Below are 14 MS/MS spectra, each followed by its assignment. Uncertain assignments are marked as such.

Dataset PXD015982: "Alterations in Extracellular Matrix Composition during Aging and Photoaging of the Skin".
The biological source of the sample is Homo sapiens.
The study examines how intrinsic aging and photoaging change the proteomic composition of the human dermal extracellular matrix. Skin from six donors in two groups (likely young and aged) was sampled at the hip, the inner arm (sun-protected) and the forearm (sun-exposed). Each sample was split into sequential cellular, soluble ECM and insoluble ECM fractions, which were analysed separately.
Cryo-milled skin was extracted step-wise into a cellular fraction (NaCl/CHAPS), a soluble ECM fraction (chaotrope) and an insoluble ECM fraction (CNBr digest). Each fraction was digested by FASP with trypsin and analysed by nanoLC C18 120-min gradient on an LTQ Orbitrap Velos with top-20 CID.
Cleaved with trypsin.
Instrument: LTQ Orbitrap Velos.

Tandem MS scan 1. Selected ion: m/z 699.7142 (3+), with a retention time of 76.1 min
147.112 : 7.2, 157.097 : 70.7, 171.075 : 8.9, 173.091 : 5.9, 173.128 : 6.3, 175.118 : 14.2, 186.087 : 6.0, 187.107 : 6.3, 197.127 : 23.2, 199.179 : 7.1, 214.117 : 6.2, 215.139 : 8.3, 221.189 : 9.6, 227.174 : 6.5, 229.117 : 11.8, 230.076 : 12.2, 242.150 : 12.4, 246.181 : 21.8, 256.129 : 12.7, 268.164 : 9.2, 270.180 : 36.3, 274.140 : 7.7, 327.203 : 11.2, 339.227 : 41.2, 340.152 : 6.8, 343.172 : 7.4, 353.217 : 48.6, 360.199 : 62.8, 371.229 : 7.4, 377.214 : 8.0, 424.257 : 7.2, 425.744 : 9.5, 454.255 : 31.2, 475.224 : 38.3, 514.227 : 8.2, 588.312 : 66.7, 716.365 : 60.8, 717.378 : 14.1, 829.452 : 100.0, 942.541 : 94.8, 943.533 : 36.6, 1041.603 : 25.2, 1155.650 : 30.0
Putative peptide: [Carbamyl]-ILTATVDNANVLLQIDNAR
Confidence: highly likely, 90%
Molecular formula: C89H153N27O31
Precursor mass error: -0.9 ppm
Explained intensity: 78%
Source protein: Keratin, type I cytoskeletal 14 (KRT14, P02533)
Annotation:
829.45,y7
942.54,y8
157.10,b1
588.31,y5
360.20,y3
716.37,y6
353.22,b3-H2O
475.22,y4
270.18,b2
1155.65,y10
1041.60,y9
197.13,internal LT-H2O
175.12,y1
256.13,internal TAT-H2O
242.15,internal LQ
230.08,internal DN
229.12,internal ID
327.20,internal NVL
215.14,internal LT
274.14,internal TAT
371.23,b3
343.17,y3-NH3
424.26,b4-H2O
199.18,internal LL-CO
227.17,internal LL
214.12,internal NV
186.09,internal NA
173.09,internal TA

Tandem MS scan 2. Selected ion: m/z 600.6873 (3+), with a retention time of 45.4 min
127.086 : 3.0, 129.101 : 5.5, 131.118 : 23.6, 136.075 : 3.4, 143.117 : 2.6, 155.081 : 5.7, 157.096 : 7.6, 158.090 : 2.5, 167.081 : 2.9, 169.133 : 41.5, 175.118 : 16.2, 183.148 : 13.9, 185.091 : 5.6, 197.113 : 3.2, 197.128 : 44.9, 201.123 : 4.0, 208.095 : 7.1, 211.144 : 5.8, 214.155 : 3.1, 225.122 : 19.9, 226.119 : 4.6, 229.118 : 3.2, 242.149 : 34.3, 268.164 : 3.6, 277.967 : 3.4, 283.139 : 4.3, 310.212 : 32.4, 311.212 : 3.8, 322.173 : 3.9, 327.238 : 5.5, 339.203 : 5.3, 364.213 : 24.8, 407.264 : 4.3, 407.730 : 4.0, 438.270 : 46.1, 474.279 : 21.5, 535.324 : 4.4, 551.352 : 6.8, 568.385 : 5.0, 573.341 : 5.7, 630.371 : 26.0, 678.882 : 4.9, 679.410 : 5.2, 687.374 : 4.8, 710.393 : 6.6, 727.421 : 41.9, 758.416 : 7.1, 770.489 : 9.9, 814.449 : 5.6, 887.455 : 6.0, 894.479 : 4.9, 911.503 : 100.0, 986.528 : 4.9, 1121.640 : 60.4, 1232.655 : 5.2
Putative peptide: LQPVLQPLPSPGVGGK[Carbamidomethyl]R
Confidence: more likely than not, 70%
Annotation:
911.50,y9
1121.64,y11
438.27,b4
197.13,internal PV
727.42,y7
169.13,internal PV-CO
242.15,b2
310.21,internal PVL
630.37,y6
364.21,y7++
474.28,y4
225.12,b2-NH3
175.12,y1
183.15,internal PL-CO
157.10,internal GV
551.35,b5
710.39,y7-NH3
211.14,internal PL
573.34,y5
155.08,internal PG
185.09,internal PS
814.45,y8
129.10,internal GV-CO
339.20,b3
1232.66,y12-NH3
679.41,b6
894.48,y9-NH3
226.12,internal QP
535.32,internal PVLQP
407.73,y8++
322.17,b3-NH3
311.21,a3
214.16,a2
127.09,internal PG-CO
167.08,internal PS-H2O
158.09,y1-NH3

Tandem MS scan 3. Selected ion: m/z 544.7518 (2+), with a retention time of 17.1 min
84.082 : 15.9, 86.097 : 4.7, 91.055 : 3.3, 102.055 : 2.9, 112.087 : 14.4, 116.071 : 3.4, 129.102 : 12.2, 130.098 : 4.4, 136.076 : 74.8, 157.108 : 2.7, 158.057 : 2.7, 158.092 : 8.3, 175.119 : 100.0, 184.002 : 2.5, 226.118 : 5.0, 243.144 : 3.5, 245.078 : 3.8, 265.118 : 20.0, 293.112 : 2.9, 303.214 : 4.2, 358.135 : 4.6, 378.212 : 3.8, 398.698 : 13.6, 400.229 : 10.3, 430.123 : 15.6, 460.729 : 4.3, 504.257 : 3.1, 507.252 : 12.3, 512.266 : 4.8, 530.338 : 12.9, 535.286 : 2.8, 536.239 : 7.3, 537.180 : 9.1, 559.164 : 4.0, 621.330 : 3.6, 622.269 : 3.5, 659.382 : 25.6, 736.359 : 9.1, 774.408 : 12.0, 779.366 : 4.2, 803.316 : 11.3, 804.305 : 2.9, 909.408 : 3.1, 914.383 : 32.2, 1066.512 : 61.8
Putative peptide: YEDEINKR, carrying a sodium ion in place of a proton (+21.982 Da) at an undetermined site
Confidence: highly likely, 90%
Annotation:
175.12,y1
136.08,immonium Y
914.38,b7
659.38,y5
84.08,immonium K-NH3
430.12,b3
112.09,immonium R-NH3
530.34,y4
774.41,y6
400.23,y3-NH3
158.09,y1-NH3
536.24,p-NH3++
86.10,immonium L/I
303.21,y2
559.16,b4
245.08,internal DE
243.14,internal NK
102.06,immonium E
157.11,y1-H2O

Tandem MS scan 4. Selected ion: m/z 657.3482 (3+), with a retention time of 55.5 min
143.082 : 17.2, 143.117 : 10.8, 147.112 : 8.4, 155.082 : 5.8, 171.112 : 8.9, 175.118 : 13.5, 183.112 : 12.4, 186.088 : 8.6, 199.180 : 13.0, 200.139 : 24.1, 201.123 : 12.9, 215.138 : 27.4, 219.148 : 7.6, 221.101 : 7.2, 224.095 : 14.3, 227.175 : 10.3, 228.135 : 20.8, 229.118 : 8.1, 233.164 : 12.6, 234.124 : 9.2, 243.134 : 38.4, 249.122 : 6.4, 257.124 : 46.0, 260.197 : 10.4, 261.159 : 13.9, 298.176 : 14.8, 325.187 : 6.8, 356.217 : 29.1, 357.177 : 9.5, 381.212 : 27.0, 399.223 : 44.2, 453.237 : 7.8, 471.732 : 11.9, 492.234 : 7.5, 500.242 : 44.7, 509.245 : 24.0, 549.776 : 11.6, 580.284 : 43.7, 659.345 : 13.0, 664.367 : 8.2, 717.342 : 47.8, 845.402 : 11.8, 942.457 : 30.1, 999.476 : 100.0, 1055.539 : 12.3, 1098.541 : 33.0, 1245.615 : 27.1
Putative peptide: AANLELIFVGPQHAGNYR
Confidence: almost certain, 99%
Molecular formula: C89H136N26O25
Precursor mass error: +2.9 ppm
Explained intensity: 72%
Source protein: Alpha-1B-glycoprotein (A1BG, P04217)
Specificity: one end was not made by the enzyme
Annotation:
999.48,y9
717.34,y6
257.12,b3
500.24,y9++
580.28,y5
243.13,internal LE
1098.54,y10
942.46,y8
356.22,internal LEL
215.14,internal LE-CO
1245.62,y11
200.14,internal NL-CO
509.25,y4
228.14,internal NL
143.08,b2
261.16,internal IF
175.12,y1
199.18,internal LI-CO
233.16,internal IF-CO
471.73,y8++
845.40,y7
549.78,y10++
227.18,internal LI
357.18,internal NLE
186.09,internal AN
155.08,internal GP

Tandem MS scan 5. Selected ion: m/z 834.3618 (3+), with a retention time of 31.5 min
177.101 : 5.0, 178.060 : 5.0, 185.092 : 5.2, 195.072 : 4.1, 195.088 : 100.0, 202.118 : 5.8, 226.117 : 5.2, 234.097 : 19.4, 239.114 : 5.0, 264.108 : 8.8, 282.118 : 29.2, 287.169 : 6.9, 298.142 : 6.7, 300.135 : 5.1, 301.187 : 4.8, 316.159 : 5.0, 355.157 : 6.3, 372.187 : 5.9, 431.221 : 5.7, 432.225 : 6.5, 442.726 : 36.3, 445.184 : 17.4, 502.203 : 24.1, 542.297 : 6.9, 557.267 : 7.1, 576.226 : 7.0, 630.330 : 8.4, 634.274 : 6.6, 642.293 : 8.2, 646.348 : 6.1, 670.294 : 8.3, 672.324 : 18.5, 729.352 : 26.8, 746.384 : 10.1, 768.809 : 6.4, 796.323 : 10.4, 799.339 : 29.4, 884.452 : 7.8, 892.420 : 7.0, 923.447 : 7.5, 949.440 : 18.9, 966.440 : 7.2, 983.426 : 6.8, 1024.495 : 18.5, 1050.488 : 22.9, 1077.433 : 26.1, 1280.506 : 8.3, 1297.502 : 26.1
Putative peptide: HGSYGPAEYDYGHTGYGPSGGSRK picked at isotope +1
Confidence: more likely than not, 75%
Annotation:
195.09,b2
799.34,b8
282.12,b3
1077.43,b10
1297.50,b12
502.20,b5
445.18,b4
264.11,b3-H2O
670.29,b7
576.23,internal PAEYD
298.14,internal PAE
226.12,internal GPA
185.09,internal PS
300.14,b6++
239.11,internal HT

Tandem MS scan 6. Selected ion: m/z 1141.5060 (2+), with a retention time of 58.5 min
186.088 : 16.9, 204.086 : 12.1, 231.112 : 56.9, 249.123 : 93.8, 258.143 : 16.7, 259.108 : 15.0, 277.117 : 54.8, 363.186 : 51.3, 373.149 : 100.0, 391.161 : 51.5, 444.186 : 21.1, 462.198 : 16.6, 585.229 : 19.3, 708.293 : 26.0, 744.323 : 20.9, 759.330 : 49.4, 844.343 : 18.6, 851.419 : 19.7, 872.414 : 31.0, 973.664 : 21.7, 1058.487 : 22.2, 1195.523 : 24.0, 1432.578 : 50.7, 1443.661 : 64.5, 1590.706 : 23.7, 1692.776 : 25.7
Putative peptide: EFNAETFTFHADIC[Carbamidomethyl]TLSEK with a sodium ion in place of a proton (+21.982 Da); the site is not settled
Confidence: highly likely, 90%
Source protein: Albumin (ALB, P02768)
Annotation:
373.15,b3-H2O
249.12,a2
1443.66,y12
277.12,b2
391.16,b3
759.33,y6
872.41,y7
1195.52,y10
1590.71,y13
1058.49,y9
444.19,b4-H2O
186.09,internal NA
462.20,b4
259.11,b2-H2O

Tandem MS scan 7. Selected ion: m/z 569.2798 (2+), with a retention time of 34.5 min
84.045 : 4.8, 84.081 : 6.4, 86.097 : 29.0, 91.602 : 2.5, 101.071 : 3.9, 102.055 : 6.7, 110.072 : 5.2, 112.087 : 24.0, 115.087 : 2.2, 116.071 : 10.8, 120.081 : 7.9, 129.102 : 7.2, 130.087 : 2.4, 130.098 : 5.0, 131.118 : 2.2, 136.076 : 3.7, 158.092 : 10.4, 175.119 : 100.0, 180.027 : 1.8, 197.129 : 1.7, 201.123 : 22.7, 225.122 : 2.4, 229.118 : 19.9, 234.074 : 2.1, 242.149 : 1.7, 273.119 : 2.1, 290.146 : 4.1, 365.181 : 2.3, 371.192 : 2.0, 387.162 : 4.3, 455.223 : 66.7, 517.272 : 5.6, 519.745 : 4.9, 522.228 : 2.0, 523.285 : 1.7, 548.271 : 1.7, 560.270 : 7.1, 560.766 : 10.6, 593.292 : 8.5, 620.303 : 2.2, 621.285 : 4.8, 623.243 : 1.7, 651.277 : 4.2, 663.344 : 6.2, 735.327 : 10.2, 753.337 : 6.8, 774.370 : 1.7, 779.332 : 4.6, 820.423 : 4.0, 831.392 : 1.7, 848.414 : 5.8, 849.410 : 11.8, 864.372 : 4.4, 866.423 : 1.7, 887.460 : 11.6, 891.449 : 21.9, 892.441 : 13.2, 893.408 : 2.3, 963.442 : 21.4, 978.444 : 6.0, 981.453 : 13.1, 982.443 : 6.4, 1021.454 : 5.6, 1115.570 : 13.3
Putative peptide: VELQELNDR with a sodium ion in place of a proton (+21.982 Da) (unlocalised)
Confidence: highly likely, 90%
Annotation:
175.12,y1
455.22,y7++
86.10,immonium L/I
112.09,immonium R-NH3
201.12,a2
963.44,b8
229.12,b2
560.77,p-NH3++
158.09,y1-NH3
593.29,a5
560.27,p-H2O++
102.06,immonium E
848.41,b7
517.27,y4
1021.45,y8-NH3
519.75,y8++
621.29,b5
84.05,immonium E-H2O
779.33,y6-NH3
387.16,y3-NH3
651.28,y5-NH3
290.15,y2
820.42,a7
101.07,immonium Q
273.12,y2-NH3
371.19,internal ELQ
831.39,b7-NH3
242.15,internal LQ

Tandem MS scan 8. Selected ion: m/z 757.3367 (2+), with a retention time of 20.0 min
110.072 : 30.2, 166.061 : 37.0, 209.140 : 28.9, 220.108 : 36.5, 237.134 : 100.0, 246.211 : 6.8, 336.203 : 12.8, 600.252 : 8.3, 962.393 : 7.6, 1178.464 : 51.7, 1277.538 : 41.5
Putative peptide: VHVSEAC[Carbamidomethyl]NPNAC[Carbamidomethyl]R
Confidence: highly likely, 90%
Molecular formula: C59H96N22O21S2
Precursor mass error: +1.8 ppm
Explained intensity: 78%
Source protein: Filamin-C (FLNC, Q14315)
Specificity: one end was not made by the enzyme
Annotation:
237.13,b2
1178.46,y10
1277.54,y11
110.07,immonium H
209.14,a2
336.20,b3
600.25,y5-NH3
962.39,y8

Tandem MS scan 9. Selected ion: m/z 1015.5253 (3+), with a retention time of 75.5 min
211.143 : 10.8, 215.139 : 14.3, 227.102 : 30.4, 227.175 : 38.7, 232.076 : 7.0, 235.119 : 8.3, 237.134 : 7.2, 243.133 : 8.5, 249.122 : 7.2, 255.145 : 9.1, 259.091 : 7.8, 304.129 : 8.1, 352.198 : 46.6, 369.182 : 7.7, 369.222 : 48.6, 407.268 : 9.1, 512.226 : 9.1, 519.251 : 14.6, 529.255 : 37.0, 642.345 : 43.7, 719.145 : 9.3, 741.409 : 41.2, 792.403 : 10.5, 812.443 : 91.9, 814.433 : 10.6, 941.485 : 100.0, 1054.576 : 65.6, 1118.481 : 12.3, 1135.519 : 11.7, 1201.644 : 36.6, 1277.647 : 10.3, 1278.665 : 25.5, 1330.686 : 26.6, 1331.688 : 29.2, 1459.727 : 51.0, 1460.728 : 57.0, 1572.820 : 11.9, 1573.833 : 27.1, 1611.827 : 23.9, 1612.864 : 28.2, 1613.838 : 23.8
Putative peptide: LLYGTEVHTDTNKIEEFLEAVLC[Carbamidomethyl]PPR
Confidence: highly likely, 90%
Molecular formula: C136H214N34O43S
Precursor mass error: +7.1 ppm
Explained intensity: 72%
Source protein: Chloride intracellular channel protein 1 (CLIC1, O00299)
Specificity: one end was not made by the enzyme
Annotation:
941.49,y8
812.44,y7
1054.58,y9
1460.73,y12 13C
1459.73,y12
369.22,y3
352.20,y3-NH3
642.35,y5
741.41,y6
227.18,b2
529.26,y4
1201.64,y10
1331.69,y11 13C
1330.69,y11
215.14,internal IE-CO
1572.82,y13
255.15,y2-NH3
512.23,y4-NH3
243.13,internal IE
259.09,internal EE
237.13,internal VH

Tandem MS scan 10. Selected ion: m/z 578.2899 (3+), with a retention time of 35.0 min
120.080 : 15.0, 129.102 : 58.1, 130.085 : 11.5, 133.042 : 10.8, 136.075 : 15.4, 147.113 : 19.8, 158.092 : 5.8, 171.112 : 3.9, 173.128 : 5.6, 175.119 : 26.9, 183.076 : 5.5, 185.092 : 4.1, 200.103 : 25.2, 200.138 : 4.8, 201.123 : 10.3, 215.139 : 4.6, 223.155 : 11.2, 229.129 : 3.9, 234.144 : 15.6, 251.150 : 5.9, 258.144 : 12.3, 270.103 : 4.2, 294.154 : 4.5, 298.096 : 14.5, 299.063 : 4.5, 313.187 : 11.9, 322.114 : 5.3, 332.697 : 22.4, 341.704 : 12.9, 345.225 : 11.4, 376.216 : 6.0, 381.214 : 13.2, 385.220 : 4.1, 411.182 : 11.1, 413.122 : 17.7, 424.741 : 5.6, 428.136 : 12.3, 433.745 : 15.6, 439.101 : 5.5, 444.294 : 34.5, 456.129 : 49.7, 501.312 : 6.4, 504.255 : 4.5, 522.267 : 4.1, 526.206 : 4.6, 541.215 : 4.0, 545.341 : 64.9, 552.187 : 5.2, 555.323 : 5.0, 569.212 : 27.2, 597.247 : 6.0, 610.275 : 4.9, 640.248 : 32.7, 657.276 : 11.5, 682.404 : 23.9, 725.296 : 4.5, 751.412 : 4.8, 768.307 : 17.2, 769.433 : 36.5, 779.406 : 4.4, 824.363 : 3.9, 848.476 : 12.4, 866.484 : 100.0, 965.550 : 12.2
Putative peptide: [Carbamyl]-DC[Carbamidomethyl]HLAQVPSHTVVAR
Confidence: highly likely, 90%
Molecular formula: C72H117N25O23S
Precursor mass error: +0.2 ppm
Explained intensity: 71%
Source protein: Serotransferrin (TF, P02787)
Annotation:
866.48,y8
545.34,y5
456.13,b3
769.43,y7
444.29,y4
640.25,b5
569.21,b4
175.12,y1
200.10,internal AQ
682.40,y6
332.70,y6-H2O++
768.31,b6
433.75,y8++
298.10,internal C[Carbamidomethyl]H
341.70,y6++
848.48,y8-H2O
428.14,a3
965.55,y9
313.19,internal LAQ
345.23,y3
223.16,internal HL-CO
411.18,internal C[Carbamidomethyl]HL
133.04,immonium C(cam)
201.12,internal TV
376.22,y7-H2O++
251.15,internal HL
158.09,y1-NH3
173.13,internal TV-CO
424.74,y8-H2O++
751.41,y7-H2O
779.41,y14-NH3++
270.10,internal C[Carbamidomethyl]H-CO
185.09,internal PS
385.22,y7++
522.27,internal PSHTV
541.22,a4
229.13,y2-NH3
171.11,internal VA

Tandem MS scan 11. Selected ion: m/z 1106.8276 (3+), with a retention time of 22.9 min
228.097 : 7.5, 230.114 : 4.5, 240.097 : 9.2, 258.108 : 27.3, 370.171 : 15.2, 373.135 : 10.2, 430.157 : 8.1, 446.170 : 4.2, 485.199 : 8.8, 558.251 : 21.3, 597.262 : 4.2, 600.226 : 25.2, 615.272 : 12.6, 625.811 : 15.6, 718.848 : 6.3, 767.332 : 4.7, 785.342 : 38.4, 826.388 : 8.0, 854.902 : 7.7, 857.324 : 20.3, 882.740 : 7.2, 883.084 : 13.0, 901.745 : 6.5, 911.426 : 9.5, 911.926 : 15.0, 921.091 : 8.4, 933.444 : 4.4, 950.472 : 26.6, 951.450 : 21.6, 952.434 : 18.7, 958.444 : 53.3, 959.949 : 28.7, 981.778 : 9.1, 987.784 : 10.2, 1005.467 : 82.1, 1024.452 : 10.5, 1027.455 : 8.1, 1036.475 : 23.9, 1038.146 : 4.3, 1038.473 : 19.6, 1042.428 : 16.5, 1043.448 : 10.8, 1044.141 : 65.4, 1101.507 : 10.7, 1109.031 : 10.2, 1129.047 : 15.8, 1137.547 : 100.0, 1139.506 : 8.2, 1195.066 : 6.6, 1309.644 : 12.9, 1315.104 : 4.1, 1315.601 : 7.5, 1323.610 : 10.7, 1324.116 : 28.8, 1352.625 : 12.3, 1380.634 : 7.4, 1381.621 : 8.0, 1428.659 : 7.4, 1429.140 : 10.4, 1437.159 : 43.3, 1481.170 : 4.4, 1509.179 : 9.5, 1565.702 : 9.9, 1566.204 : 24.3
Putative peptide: GMP[Oxidation]GSP[Oxidation]GGP[Oxidation]GSDGKP[Oxidation]GPP[Oxidation]GSQGESGRP[Oxidation]GPP[Oxidation]GPSGPR
Confidence: about even, 40%
Annotation:
1137.55,y24++
1044.14,y34+++
1437.16,y31++
1324.12,y28++ 13C
959.95,y20++
258.11,internal P[Oxidation]GS
950.47,y10
1566.20,y34++ 13C
1036.48,y22-NH3++
951.45,y20-NH3++
558.25,internal P[Oxidation]GSDGK
1129.05,y24-NH3++
625.81,y13++
911.93,y19++ 13C
1323.61,y28++
1109.03,y23++
373.14,internal P[Oxidation]GSD
1565.70,y34++
911.43,y19++
1509.18,y33++
240.10,internal P[Oxidation]GS-H2O
485.20,internal P[Oxidation]GSP[Oxidation]GG
430.16,internal P[Oxidation]GSDG
826.39,y17++
854.90,y18++
1315.60,y28-NH3++ 13C
228.10,internal P[Oxidation]GG
1380.63,y30++
1428.66,y31-NH3++
1195.07,y25++
718.85,y15++
933.44,y10-NH3
446.17,b5
1315.10,y28-NH3++

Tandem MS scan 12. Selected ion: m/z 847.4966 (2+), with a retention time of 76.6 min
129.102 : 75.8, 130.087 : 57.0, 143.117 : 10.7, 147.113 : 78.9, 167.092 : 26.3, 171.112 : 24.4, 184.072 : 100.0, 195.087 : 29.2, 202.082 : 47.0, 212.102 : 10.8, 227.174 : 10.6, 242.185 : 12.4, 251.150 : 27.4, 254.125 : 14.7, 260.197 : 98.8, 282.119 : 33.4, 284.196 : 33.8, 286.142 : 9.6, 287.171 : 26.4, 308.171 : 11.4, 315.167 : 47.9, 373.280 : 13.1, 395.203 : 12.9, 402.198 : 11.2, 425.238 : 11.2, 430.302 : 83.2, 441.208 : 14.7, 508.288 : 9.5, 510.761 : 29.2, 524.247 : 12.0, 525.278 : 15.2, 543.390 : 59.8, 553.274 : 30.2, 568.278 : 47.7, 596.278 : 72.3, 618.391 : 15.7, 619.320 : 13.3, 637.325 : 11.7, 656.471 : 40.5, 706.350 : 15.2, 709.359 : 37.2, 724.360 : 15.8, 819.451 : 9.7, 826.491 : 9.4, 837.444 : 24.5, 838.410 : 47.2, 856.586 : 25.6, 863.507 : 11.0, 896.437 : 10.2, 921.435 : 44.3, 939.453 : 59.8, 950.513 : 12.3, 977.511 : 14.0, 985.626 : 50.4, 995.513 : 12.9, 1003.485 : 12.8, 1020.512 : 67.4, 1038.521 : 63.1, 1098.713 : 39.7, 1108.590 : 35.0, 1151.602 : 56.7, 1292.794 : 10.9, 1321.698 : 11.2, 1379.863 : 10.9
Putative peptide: [Carbamyl]-SALSGHLETVILGLLK
Confidence: highly likely, 90%
Molecular formula: C76H132N20O23
Precursor mass error: +0.7 ppm
Explained intensity: 80%
Annotation:
184.07,b2-H2O
260.20,y2
430.30,y4
147.11,y1
129.10,y1-H2O
596.28,b6
1020.51,b10-H2O
1038.52,b10
543.39,y5
939.45,b9
130.09,y1-NH3
1151.60,b11
985.63,y9
315.17,b3
838.41,b8
202.08,b2
921.44,b9-H2O
656.47,y6
1098.71,y10
709.36,b7
284.20,internal ILG
282.12,internal SGH
510.76,b10-H2O++
195.09,internal GH
251.15,internal HL
287.17,a3
167.09,internal GH-CO
856.59,y8
171.11,internal LG
618.39,y11++
441.21,b5-H2O
373.28,y3
395.20,internal LSGH
242.19,y2-H2O
308.17,internal GHL
402.20,b4
1292.79,y12
143.12,internal LG-CO
227.17,internal IL

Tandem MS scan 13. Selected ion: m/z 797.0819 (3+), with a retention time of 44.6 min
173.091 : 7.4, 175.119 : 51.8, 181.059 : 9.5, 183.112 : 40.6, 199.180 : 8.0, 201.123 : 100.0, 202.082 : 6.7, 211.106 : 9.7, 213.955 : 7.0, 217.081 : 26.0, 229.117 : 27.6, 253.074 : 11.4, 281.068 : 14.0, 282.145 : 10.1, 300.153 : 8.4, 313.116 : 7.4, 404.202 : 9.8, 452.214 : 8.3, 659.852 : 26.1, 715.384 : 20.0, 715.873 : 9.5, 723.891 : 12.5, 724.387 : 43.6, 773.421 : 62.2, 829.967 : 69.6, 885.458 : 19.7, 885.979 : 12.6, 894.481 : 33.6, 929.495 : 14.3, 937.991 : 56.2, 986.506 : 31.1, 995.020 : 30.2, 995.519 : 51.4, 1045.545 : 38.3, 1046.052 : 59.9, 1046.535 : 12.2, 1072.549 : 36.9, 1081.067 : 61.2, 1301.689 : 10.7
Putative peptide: EVATNSELVQSGK[Carbamidomethyl]SEISELRR
Confidence: more likely than not, 70%
Annotation:
201.12,a2
829.97,y14++
773.42,y13++
1081.07,y19++
1046.05,y18++ 13C
937.99,y16++
175.12,y1
995.52,y17++ 13C
1045.55,y18++
1072.55,y19-NH3++
894.48,y15++
986.51,y17-NH3++
995.02,y17++
229.12,b2
659.85,y11++
217.08,internal SE
715.38,y12-NH3++
929.50,y16-NH3++
885.98,y15-NH3++
723.89,y12++
1301.69,y11-NH3
282.15,b3-H2O
211.11,b2-H2O
300.15,b3
173.09,internal AT
202.08,internal NS

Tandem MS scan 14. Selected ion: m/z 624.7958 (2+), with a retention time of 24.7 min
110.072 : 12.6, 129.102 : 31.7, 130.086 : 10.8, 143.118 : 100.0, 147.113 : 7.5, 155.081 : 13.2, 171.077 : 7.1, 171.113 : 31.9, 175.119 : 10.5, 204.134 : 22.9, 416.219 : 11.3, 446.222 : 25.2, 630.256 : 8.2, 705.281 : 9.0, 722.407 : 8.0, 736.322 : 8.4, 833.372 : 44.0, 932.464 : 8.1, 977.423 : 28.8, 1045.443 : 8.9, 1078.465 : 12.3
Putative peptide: GLTGSPGSPGPDGK + a sodium ion in place of a proton (+21.982 Da) (site open)
Confidence: about even, 40%
Annotation:
143.12,a2
833.37,y9
171.11,b2
129.10,y1-H2O
977.42,y11
204.13,y2
155.08,internal PG
1078.47,y12
416.22,b5
130.09,y1-NH3
1045.44,b12
736.32,y8
147.11,y1